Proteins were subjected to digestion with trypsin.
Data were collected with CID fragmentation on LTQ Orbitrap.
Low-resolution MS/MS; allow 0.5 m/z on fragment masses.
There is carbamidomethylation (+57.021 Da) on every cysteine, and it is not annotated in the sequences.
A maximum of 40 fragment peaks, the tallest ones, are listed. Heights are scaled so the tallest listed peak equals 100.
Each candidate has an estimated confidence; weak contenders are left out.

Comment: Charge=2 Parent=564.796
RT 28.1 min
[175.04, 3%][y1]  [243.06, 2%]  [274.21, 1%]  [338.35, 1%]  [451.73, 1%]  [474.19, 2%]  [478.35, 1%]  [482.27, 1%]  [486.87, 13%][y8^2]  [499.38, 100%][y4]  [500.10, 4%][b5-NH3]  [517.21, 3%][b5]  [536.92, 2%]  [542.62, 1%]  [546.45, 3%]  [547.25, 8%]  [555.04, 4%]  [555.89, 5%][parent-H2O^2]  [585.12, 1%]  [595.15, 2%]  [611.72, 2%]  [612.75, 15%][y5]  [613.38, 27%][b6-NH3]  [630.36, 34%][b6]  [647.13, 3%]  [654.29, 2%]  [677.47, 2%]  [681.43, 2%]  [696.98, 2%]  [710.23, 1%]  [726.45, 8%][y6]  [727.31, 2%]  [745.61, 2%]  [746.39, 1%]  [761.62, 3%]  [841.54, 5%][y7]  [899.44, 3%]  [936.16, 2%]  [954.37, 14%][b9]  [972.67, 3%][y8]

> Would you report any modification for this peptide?
None.

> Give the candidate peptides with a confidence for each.
GVMDNIPQVR
Estimated probability: 99%
Competing matches: -